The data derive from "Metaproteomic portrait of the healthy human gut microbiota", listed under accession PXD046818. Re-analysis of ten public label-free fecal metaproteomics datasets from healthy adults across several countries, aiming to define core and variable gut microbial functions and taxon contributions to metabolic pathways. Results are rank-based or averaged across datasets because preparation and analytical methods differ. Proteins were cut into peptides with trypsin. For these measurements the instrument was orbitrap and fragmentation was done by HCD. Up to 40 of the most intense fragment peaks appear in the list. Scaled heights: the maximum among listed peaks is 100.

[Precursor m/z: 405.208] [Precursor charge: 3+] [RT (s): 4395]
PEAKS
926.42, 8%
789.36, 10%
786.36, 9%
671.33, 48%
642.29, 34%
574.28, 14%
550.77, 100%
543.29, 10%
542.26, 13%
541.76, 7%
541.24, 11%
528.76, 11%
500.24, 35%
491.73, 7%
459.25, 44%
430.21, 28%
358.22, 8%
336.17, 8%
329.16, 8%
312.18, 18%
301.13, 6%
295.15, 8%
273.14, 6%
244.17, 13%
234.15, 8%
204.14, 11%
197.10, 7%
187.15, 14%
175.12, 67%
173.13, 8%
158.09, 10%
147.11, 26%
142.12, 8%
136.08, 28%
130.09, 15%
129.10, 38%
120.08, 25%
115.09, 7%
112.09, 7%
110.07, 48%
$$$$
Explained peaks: Imm-H at 110.07, Imm-R-NH3 at 112.09, Imm-F at 120.08, y1-NH3 at 158.09, y1 at 175.12, a2 at 187.15, a3 at 244.17, y2-NH3 at 295.15, y2 at 312.18, internal GRD at 329.16, y5++ at 336.17, internal TGRD at 430.21, y3 at 459.25, y8-NH3++ at 491.73, y8++ at 500.24, y9-H2O++ at 541.76, y9-NH3++ at 542.26, b5 at 543.29, y9++ at 550.77, y4 at 574.28, y5 at 671.33, y6 at 786.36
Plausible peptides:
  LTGRDPDFHR - 99%
Monoisotopic mass: 1212.6000 Da
Explained intensity: 68%
Measured neutral mass: 1212.602 Da